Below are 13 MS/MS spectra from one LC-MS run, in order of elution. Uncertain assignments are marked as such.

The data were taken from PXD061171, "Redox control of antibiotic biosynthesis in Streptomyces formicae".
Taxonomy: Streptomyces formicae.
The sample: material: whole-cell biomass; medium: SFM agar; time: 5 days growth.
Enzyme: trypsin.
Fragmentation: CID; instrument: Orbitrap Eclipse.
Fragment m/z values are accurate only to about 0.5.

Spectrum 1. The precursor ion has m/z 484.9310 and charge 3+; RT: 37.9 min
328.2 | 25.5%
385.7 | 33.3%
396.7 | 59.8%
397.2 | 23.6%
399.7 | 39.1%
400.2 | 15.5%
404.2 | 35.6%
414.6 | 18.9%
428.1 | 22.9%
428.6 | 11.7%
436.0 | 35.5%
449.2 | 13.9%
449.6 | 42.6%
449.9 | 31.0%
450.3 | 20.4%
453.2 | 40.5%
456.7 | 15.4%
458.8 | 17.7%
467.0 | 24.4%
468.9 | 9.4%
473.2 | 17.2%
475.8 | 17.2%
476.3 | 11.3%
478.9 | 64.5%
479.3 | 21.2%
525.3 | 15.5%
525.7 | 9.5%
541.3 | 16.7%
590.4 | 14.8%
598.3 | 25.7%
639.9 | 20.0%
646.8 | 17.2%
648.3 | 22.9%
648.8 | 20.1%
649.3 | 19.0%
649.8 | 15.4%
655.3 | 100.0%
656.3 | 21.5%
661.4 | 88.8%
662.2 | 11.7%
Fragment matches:
404.2 → y4
541.3 → y5
598.3 → y6
655.3 → y7
328.2 → y7^2
396.7 → y8^2
590.4 → b2
661.4 → b3
399.7 → b4^2
456.7 → b6^2
639.9 → b10^2
525.3 → b7^2 or y10^2
478.9 → prec-H2O^3
656.3 → y7 13C
Best match: [TMTpro]-VWAHGGHSAAR, 99%
Modified residues: a TMTpro tag on the N-terminus
Theoretical neutral mass: 1451.7707 Da
Precursor mass error: +0.3 ppm
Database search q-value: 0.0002
Stretches of unproven order: V1-W2, S8-A10

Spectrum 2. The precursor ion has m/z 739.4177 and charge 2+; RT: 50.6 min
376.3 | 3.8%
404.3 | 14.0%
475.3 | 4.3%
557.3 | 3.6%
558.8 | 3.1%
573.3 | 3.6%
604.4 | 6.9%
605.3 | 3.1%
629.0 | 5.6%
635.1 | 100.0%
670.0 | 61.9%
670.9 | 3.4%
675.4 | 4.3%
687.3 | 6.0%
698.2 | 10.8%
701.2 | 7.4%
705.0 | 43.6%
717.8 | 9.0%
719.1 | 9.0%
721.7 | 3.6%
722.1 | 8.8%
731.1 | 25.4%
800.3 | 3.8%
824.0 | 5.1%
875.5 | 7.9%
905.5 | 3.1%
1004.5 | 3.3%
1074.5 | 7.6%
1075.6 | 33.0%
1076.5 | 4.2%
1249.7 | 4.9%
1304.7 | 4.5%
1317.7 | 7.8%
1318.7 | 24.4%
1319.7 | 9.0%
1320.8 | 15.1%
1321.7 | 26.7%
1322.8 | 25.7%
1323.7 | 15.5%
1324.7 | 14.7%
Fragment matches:
1074.5 → y10
404.3 → b1
475.3 → b2
604.4 → b3
675.4 → b4
557.3 → y5-NH3
376.3 → a1
1004.5 → a7
605.3 → b3 13C
Best match: [TMTpro]-VAEATQQTIGR, 90%
Modified residues: a TMTpro tag on the N-terminus
Theoretical neutral mass: 1476.8221 Da
Precursor mass error: -0.8 ppm
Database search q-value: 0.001
Stretches of unproven order: T5-R11

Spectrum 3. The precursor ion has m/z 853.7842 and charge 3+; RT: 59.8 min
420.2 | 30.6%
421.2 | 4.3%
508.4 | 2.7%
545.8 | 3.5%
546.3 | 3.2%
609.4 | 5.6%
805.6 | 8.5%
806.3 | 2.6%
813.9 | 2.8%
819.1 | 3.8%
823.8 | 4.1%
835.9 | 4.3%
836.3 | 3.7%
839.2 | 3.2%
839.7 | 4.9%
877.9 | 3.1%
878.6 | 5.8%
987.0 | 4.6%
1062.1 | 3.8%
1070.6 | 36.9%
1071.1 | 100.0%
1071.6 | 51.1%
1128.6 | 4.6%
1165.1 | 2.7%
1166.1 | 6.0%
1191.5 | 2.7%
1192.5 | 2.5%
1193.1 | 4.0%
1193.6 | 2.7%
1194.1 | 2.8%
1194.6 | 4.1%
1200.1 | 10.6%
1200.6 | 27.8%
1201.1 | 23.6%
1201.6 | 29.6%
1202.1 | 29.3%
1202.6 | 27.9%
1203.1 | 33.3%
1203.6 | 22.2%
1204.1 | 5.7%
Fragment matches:
508.4 → y2
609.4 → y3
805.6 → y5
545.8 → y7^2
1070.6 → y17^2
420.2 → b1
877.9 → b13^2
1201.6 → y8-H2O
421.2 → b1 13C
Best match: [TMTpro]-DPAGGTYC[Carbamidomethyl]LTEREPVTGK[TMTpro], 90%
Modified residues: a TMTpro tag on the N-terminus, carbamidomethylation on C8 and a TMTpro tag on K18
Theoretical neutral mass: 2558.3296 Da
Precursor mass error: +0.5 ppm
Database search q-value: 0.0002
Stretches of unproven order: P2-E11, R12-E13, P14-V15, G17-K18

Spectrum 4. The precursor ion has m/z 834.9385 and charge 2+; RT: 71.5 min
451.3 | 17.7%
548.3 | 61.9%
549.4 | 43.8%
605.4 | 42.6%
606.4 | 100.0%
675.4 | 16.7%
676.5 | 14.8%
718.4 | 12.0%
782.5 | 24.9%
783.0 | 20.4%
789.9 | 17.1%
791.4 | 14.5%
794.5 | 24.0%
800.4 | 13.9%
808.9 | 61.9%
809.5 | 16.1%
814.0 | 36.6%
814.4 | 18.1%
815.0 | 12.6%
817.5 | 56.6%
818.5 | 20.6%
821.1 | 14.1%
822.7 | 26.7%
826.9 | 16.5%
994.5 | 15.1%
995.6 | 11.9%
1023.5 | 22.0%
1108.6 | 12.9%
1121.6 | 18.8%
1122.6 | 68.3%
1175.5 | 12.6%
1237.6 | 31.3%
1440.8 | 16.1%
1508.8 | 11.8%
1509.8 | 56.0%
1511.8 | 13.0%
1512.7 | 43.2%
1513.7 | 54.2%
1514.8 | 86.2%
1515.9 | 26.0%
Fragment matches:
675.4 → y5
1121.6 → y9
548.3 → b2
718.4 → b4
994.5 → b6
995.6 → b6 13C
Best match: [TMTpro]-QDVAFELC[Carbamidomethyl]VQR, 90%
Modified residues: a TMTpro tag on the N-terminus and carbamidomethylation on C8
Theoretical neutral mass: 1667.8626 Da
Precursor mass error: -0.1 ppm
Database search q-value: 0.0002
Stretches of unproven order: Q1-D2, V3-A4, F5-E6, L7-R11

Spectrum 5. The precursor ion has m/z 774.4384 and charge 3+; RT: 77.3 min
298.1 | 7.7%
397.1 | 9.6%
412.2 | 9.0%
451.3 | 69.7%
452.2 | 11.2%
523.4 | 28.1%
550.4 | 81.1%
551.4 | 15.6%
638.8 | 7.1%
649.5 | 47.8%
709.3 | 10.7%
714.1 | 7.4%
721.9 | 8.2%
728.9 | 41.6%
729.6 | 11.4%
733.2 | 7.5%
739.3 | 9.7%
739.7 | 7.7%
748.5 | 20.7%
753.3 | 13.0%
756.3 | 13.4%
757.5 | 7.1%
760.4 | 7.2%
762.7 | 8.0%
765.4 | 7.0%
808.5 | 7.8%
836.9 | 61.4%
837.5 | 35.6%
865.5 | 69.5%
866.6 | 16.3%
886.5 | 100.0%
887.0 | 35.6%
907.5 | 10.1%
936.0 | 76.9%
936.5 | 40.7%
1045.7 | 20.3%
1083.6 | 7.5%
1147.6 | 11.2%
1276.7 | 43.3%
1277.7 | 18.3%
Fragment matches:
451.3 → y1
550.4 → y2
649.5 → y3
748.5 → y4
1045.7 → y7
523.4 → y7^2
728.9 → y12^2
865.5 → b5
1147.6 → b9
1276.7 → b10
638.8 → b10^2
836.9 → b14^2
886.5 → b15^2
936.0 → b16^2
714.1 → b12-H2O^2
452.2 → y1 13C
551.4 → y2 13C
866.6 → b5 13C
1277.7 → b10 13C
Best match: [TMTpro]-VNEAFPGGAEPAEVVVK[TMTpro], 99%
Modified residues: a TMTpro tag on the N-terminus and a TMTpro tag on K17
Theoretical neutral mass: 2320.2924 Da
Precursor mass error: +0.4 ppm
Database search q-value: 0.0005
Stretches of unproven order: V1-F5, P6-A9, P11-E13

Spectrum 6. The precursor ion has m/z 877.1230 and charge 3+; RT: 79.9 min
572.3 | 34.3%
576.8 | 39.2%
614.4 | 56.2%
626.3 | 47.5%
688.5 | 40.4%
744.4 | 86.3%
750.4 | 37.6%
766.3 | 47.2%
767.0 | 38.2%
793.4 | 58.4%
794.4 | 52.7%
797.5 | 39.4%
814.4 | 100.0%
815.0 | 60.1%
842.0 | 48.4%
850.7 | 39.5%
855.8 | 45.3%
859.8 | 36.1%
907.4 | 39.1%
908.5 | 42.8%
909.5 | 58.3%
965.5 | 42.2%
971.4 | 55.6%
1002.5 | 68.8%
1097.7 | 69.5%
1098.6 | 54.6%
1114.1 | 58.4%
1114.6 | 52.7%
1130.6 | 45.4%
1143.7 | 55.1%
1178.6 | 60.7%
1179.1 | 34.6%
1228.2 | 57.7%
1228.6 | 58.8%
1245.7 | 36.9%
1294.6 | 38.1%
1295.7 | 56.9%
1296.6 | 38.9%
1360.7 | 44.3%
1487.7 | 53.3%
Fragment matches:
688.5 → y6
1002.5 → y8
1130.6 → y10
1245.7 → y11
1360.7 → y12
797.5 → b4
750.4 → b12^2
814.4 → b14^2
907.4 → b15^2
971.4 → b16^2
1114.1 → b19^2
1178.6 → b20^2
1228.2 → b21^2
Best match: [TMTpro]-HELIGAGTSVDDGAWQTALEVR, 90%
Modified residues: a TMTpro tag on the N-terminus
Theoretical neutral mass: 2628.3468 Da
Precursor mass error: +0.1 ppm
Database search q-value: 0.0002
Stretches of unproven order: H1-I4, G5-V10, G13-A14, T17-L19

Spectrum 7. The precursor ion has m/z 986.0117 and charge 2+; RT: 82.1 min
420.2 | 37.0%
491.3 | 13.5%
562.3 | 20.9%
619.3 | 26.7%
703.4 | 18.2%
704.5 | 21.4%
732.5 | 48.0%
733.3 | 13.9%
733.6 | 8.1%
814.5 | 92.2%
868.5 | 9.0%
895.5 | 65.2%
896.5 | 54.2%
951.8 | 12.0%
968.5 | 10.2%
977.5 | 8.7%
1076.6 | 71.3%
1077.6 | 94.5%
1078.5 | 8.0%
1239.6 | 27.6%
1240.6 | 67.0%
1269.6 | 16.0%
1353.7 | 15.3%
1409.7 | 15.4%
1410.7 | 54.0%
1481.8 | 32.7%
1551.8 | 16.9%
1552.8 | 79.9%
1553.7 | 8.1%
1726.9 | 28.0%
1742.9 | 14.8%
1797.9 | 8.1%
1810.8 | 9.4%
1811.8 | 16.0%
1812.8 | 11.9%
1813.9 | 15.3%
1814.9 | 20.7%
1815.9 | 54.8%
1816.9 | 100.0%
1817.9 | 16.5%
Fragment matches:
703.4 → y6
1076.6 → y9
1239.6 → y10
1409.7 → y12
1551.8 → y14
420.2 → b1
491.3 → b2
562.3 → b3
619.3 → b4
732.5 → b5
895.5 → b6
704.5 → a5
733.3 → b5 13C
Best match: [TMTpro]-DAAGLYPFENTLEAR, 99%
Modified residues: a TMTpro tag on the N-terminus
Theoretical neutral mass: 1970.0070 Da
Precursor mass error: +0.9 ppm
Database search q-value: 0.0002
Stretches of unproven order: P7-E9, N10-R15

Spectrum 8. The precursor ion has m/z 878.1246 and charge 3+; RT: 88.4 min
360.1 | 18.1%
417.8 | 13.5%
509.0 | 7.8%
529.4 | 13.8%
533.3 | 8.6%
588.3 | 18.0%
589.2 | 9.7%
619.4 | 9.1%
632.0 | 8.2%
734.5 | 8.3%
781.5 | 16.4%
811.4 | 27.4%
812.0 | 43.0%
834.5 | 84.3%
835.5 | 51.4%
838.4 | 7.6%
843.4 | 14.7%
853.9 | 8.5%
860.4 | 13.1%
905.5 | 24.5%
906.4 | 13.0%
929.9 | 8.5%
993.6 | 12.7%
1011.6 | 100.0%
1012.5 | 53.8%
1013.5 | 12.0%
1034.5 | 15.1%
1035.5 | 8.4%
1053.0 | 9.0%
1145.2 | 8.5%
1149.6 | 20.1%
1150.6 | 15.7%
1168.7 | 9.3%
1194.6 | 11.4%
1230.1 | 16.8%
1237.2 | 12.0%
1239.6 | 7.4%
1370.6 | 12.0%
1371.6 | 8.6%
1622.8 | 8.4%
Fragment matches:
529.4 → y5
834.5 → y8
417.8 → y8^2
905.5 → y9
1034.5 → y10
1149.6 → y11
632.0 → y12^2
811.4 → y15^2
533.3 → b2
781.5 → b4
1011.6 → b6
1370.6 → b9
1194.6 → b19^2
1230.1 → b20^2
993.6 → b6-H2O
835.5 → y8 13C
906.4 → y9 13C
1012.5 → b6 13C
1035.5 → y10 13C
1150.6 → y11 13C
1371.6 → b9 13C
Best match: [TMTpro]-VEFTTEPFDLDEAPAHALVAR, 99%
Modified residues: a TMTpro tag on the N-terminus
Theoretical neutral mass: 2631.3505 Da
Precursor mass error: +0.5 ppm
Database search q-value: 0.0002
Stretches of unproven order: V1-E2, F3-T4, T5-E6, P7-D9, P14-H16, A17-V19

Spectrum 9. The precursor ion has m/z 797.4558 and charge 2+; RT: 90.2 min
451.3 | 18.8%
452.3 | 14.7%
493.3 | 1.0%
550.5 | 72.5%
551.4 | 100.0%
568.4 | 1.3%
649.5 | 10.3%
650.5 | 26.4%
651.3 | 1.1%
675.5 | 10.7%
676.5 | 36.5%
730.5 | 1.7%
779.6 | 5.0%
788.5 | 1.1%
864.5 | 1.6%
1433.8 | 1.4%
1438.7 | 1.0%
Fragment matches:
864.5 → b5
Best match: [TMTpro]-TLTEDLLEISR, 60%; else anything else, 40%

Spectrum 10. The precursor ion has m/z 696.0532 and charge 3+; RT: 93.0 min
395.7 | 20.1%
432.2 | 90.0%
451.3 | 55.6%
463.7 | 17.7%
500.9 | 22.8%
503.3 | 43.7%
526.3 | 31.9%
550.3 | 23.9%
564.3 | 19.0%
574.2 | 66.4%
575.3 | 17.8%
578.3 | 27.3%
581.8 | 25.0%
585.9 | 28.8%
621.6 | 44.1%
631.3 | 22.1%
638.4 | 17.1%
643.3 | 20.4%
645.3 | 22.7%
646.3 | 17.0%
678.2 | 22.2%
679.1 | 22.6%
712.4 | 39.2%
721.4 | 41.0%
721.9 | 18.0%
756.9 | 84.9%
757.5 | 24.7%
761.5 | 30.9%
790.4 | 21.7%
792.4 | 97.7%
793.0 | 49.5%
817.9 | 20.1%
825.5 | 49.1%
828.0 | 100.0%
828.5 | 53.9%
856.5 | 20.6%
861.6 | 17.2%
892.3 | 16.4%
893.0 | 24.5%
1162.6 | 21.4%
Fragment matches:
526.3 → y4
712.4 → y5
825.5 → y6
578.3 → b2
790.4 → b4
861.6 → b5
1162.6 → b8
581.8 → b8^2
631.3 → b9^2
679.1 → b10-H2O^2
550.3 → a2
Best match: [TMTpro]-C[Carbamidomethyl]LLVADEGVLWTLHR, 90%
Modified residues: a TMTpro tag on the N-terminus and carbamidomethylation on C1
Theoretical neutral mass: 2085.1366 Da
Precursor mass error: +0.6 ppm
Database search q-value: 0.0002
Stretches of unproven order: C1-L2, L3-V4, D6-G8, T12-R15

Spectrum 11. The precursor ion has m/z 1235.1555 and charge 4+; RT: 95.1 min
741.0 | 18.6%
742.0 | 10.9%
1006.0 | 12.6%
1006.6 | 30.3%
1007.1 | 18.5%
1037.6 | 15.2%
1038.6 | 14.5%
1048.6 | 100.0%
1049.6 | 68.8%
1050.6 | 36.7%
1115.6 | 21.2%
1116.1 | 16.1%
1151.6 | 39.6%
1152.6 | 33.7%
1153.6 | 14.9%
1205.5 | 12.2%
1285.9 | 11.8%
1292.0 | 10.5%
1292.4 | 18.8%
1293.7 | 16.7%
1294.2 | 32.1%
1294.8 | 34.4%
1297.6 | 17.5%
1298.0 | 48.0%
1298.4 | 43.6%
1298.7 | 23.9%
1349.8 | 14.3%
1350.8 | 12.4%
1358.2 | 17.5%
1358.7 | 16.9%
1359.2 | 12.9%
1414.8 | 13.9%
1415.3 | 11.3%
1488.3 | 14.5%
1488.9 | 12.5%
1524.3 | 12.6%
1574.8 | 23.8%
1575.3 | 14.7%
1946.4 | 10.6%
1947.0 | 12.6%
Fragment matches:
1048.6 → y6
741.0 → y7^2
1006.0 → y13^2
1293.7 → y19^2
1358.2 → y20^2
1037.6 → b6
1151.6 → b7
1349.8 → b9
1205.5 → b21^2
1947.0 → b17-NH3
1049.6 → y6 13C
1152.6 → b7 13C
1350.8 → b9 13C
Best match: [TMTpro]-DVQLNYNPTGSGAGITAFLQGQTAFAGSDSALK[TMTpro]PEEIEK[TMTpro], 90%
Modified residues: a TMTpro tag on the N-terminus, a TMTpro tag on K33 and a TMTpro tag on K39
Theoretical neutral mass: 4936.5916 Da
Precursor mass error: +0.3 ppm
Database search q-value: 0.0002
Stretches of unproven order: D1-Y6, P8-T9, G10-L19, Q22-A26, G27-L32, P34-K39

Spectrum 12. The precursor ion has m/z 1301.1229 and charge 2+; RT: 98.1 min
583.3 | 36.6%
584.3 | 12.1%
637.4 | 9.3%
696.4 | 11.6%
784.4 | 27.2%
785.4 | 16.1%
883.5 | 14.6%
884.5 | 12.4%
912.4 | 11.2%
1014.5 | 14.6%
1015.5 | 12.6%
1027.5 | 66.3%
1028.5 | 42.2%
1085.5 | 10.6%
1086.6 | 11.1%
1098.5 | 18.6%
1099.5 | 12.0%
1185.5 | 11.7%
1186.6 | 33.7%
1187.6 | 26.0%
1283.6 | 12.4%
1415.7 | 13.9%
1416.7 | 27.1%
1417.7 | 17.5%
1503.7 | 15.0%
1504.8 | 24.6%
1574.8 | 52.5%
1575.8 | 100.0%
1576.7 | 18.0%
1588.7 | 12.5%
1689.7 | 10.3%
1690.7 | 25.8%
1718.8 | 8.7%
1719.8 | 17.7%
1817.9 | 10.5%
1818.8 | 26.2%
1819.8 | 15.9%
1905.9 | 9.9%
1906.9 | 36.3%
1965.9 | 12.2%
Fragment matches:
637.4 → y5
784.4 → y6
883.5 → y7
1014.5 → y8
1085.5 → y9
1186.6 → y10
1416.7 → y12
1503.7 → y13
1574.8 → y14
1689.7 → y15
1818.8 → y16
1905.9 → y17
583.3 → b2
696.4 → b3
912.4 → b5
1027.5 → b6
1098.5 → b7
1185.5 → b8
1415.7 → b10
1718.8 → b13
1817.9 → b14
1690.7 → a13
584.3 → b2 13C
785.4 → y6 13C
1028.5 → b6 13C
1099.5 → b7 13C
1187.6 → y10 13C
1417.7 → y12 13C
1819.8 → y16 13C
Best match: [TMTpro]-YDLSEDASTETAMVFGELYR, 99%
Modified residues: a TMTpro tag on the N-terminus
Theoretical neutral mass: 2600.2277 Da
Precursor mass error: +1.4 ppm
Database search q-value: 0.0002
Stretches of unproven order: Y1-D2, T9-E10, G16-R20

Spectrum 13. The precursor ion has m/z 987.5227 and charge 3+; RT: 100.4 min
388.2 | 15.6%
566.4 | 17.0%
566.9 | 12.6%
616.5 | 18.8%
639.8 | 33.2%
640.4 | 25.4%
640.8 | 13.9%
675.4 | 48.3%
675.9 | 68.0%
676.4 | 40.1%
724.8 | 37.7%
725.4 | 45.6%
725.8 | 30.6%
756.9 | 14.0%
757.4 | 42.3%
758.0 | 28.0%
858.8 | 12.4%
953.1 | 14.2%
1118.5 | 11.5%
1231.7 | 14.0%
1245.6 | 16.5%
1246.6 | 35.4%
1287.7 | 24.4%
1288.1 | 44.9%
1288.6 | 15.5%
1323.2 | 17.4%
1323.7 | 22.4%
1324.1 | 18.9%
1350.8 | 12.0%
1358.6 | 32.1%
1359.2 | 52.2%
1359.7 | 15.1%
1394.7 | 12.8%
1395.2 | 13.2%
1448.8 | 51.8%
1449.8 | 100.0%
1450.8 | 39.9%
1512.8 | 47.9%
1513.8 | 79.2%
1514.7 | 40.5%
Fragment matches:
388.2 → y4
1245.6 → y13
1512.8 → y16
756.9 → y16^2
616.5 → b3
566.4 → b8^2
1448.8 → b11
858.8 → b14^2
1287.7 → b23^2
1358.6 → b25^2
Best match: [TMTpro]-TPITGDELFAVPVAGADATEEAIAAAR, 60%; else anything else, 40%